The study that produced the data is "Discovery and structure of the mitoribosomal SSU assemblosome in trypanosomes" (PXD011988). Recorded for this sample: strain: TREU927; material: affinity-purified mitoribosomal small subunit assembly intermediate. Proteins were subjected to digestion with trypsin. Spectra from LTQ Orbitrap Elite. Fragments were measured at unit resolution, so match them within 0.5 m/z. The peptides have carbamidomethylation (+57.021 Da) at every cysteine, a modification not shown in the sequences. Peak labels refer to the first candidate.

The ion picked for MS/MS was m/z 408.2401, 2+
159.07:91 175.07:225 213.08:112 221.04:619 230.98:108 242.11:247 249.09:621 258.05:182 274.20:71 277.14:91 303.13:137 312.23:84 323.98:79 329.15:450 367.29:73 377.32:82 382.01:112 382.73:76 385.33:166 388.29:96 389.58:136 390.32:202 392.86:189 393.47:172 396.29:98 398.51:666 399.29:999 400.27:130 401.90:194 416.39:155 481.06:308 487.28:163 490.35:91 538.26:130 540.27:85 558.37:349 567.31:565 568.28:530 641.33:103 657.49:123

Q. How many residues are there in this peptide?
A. Residues: 8.

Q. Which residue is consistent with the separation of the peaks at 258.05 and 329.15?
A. Observed 71.10, residue mass 71.04, matched to alanine (A).

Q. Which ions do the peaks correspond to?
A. 399.29 = precursor-H2O++ | 329.15 = b(4)+ | 558.37 = y(5)+ | 175.07 = y(1)+ | 258.05 = b(3)+ | 487.28 = y(4)+ | 416.39 = y(3)+ | 303.13 = y(2)+ | 657.49 = y(6)+ | 641.33 = b(7)+ | 159.07 = b(2)+

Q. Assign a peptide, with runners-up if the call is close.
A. {"SAVAALQR": "99%"}